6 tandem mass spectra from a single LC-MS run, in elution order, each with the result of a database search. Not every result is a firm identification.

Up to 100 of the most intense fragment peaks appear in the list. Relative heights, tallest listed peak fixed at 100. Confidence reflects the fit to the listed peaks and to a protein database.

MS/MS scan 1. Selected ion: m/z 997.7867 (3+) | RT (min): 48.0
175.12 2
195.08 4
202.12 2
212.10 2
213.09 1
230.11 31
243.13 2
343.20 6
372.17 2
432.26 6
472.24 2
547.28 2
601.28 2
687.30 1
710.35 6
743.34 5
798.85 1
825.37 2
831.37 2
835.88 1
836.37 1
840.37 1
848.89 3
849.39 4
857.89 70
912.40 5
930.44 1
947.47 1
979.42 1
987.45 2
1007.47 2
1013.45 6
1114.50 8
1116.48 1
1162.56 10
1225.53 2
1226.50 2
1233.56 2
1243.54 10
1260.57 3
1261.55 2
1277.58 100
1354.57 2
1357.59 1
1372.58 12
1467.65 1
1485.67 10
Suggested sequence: unidentified
Neutral mass: 2990.338 Da

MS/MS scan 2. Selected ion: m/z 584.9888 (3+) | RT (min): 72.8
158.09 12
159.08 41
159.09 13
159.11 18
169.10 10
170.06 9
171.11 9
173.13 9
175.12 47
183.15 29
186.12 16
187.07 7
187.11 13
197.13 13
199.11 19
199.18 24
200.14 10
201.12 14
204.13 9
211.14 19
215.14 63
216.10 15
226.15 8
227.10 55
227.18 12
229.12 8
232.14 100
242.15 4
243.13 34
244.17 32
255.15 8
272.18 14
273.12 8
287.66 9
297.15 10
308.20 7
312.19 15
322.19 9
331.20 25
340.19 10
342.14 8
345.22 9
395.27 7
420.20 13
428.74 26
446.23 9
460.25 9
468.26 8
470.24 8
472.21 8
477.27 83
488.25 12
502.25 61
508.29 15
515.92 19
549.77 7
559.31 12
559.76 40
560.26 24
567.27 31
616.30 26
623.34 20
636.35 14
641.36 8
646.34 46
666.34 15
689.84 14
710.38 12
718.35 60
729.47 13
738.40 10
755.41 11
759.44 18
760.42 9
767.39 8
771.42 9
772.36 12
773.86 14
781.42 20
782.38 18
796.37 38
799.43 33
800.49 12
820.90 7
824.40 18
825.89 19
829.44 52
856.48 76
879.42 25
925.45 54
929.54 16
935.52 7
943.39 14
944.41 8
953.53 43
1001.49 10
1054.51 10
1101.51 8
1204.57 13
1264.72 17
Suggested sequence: no confident match
Neutral mass: 1751.945 Da
A peptide near this m/z would explain some peaks: TGSGGKPLTPPISLDSPK, charge 3, m/z 584.66; its peaks: 159.08: b2; 244.17: y2; 331.20: y3; 446.23: y4; 646.34: y6; 799.43: b9; 856.48: y8; 953.53: y9; 1264.72: y12

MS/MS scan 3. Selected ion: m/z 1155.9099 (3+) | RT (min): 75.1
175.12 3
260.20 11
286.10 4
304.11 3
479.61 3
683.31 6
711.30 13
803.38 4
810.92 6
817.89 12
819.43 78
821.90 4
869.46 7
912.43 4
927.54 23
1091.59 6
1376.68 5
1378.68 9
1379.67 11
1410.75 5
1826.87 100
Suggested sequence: no reliable match
Neutral mass: 3464.708 Da

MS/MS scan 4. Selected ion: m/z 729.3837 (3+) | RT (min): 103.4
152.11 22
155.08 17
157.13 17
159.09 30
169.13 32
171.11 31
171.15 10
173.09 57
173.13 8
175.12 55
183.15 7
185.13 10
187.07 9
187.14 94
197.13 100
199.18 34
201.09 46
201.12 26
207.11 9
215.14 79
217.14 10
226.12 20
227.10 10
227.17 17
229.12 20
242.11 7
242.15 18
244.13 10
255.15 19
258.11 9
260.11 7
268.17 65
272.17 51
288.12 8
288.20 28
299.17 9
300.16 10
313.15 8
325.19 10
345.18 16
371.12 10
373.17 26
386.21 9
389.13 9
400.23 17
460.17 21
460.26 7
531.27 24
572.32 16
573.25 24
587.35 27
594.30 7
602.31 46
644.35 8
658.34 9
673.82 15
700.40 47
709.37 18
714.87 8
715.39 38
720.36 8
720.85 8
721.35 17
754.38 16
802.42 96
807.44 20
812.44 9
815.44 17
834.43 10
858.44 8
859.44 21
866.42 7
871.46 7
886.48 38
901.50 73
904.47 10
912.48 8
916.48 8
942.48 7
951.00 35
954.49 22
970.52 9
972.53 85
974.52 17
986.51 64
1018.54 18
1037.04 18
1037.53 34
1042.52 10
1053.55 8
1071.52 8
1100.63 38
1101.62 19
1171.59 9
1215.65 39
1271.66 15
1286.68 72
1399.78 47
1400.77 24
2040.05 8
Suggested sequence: no peptide assigned
Neutral mass: 2185.129 Da

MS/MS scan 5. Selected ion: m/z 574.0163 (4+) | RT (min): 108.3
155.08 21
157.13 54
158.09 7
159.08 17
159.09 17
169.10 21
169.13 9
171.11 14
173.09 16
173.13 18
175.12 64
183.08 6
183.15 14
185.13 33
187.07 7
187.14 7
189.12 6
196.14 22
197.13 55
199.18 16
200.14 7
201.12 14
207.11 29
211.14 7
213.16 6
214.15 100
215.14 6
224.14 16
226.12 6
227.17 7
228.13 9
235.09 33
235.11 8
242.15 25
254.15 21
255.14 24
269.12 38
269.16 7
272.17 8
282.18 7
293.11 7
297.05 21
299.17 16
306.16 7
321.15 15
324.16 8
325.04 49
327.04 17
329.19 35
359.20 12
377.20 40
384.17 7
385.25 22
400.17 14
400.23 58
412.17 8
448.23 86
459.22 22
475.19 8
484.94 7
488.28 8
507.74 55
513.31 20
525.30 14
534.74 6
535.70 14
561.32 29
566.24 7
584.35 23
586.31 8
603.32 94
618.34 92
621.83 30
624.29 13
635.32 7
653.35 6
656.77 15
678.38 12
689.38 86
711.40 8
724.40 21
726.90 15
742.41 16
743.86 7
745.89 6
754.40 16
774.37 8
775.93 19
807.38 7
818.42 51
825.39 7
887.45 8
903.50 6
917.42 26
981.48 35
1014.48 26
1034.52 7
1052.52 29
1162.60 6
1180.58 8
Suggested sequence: not identified
Neutral mass: 2292.036 Da

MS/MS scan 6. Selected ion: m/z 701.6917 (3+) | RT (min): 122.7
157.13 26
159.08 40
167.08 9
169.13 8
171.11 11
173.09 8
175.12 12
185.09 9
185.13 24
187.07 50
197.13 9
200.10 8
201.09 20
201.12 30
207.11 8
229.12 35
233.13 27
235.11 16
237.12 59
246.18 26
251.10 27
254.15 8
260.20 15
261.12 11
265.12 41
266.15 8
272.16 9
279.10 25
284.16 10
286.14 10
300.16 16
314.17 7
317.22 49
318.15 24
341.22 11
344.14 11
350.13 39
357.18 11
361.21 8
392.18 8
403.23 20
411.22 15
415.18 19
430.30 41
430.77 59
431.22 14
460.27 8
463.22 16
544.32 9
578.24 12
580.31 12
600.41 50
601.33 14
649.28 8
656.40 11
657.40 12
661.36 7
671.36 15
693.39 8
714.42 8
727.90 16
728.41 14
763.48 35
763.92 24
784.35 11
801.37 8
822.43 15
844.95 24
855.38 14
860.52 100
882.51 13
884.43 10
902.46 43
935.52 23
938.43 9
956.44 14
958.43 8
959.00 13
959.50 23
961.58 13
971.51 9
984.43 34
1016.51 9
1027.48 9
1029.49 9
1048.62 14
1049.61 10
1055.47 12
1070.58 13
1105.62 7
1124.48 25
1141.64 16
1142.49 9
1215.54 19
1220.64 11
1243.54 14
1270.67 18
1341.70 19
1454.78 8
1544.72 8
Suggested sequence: ADVEKYTHPDGREAVFLR, fair
Neutral mass: 2102.053 Da
Peak assignments: 159.08: a2; 175.12: y1; 187.07: b2; 286.14: b3; 415.18: b4; 580.31: y10(2+); 844.95: y14(2+); 959.00: y16(2+); 959.50: y16(2+) M+1; 1016.51: y17(2+)

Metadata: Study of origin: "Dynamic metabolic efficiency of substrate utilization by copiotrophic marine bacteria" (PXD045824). Organisms in this study: Alteromonas macleodii and Ruegeria pomeroyi DSS-3. Sample details: strain: DSS-3; material: cells; medium: acetate. Proteins were cut into peptides with trypsin. Instrument for these spectra: Orbitrap Fusion.